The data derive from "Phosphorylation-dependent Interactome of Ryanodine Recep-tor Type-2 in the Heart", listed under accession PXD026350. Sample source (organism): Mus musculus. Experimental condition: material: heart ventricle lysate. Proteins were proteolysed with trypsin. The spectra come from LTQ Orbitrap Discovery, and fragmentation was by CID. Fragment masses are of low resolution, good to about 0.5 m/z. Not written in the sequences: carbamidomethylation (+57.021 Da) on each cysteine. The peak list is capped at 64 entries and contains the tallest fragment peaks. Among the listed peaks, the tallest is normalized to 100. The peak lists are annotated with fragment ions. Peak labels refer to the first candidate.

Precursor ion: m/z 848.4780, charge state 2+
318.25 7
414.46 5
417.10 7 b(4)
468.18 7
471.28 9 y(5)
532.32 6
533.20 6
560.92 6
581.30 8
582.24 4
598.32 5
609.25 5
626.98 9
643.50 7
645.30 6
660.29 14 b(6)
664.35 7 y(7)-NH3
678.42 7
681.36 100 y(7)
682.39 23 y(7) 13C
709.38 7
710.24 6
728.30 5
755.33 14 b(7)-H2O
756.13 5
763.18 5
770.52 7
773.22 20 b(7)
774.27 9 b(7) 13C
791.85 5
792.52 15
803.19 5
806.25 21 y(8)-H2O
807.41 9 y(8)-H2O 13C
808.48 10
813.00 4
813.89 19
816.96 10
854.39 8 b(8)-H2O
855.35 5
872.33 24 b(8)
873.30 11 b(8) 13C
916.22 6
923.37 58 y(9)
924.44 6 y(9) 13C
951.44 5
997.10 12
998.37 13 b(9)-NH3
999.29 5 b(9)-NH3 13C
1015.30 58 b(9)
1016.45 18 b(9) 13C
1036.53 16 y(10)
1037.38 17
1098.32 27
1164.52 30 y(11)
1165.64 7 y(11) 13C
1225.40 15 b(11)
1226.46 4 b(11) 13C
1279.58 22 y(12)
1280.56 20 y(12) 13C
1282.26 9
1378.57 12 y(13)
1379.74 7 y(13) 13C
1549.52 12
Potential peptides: {"M(ox)GLVDQLVE(me)PLGPGIK": "probable, 90%"}
PTMs: oxidation on M1 and methylation on E9; Monoisotopic mass: 1694.9277 Da; Mass error: +8.1 ppm; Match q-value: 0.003; Measured neutral mass: 1694.941 Da; Order not shown by the fragments: M1-L3, P10-L11, G12-K16